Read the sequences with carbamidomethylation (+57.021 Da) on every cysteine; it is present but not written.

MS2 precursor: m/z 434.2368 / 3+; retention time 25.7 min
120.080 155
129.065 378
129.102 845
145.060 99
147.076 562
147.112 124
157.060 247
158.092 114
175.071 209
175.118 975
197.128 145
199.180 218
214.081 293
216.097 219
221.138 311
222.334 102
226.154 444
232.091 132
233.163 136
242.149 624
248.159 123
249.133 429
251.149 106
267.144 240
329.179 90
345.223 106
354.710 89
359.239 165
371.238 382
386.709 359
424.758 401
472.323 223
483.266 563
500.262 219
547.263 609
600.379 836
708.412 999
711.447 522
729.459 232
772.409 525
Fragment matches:
175.118,y1+ +R
547.263,y4+ +PQM[Oxidation]
772.409,y6+ +PK
386.709,y6++
175.071,b2+ +SS
232.091,b3+ +G
158.092,y1-NH3+
483.266,y4-CH4SO+
708.412,y6-CH4SO+
354.710,y6-CH4SO++
157.060,b2-H2O+
214.081,b3-H2O+
147.076,a2+
216.097,int(SGA)
242.149,int(GAL)
329.179,int(SGAL)
First choice: SSGALLPKPQM[Oxidation]R, probability 90%
Formula: C55H97N17O17S | Monoisotopic mass: 1299.6969 Da | Share of listed intensity explained: 49% | Bonds covered: 5 of 11 | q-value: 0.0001 | Source protein: Cytochrome c oxidase subunit 6C (Cox6c, Q9CPQ1) | Residues: 2-13 | Taxon: Mus musculus | Neutral mass: 1299.689 Da

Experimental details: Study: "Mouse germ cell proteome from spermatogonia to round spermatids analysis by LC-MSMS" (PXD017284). Source species: Mus musculus. Sample conditions: material: male germ cells; fraction: fraction 5. The proteins underwent trypsin digestion. Precursors were fragmented using HCD; instrument: Q Exactive HF.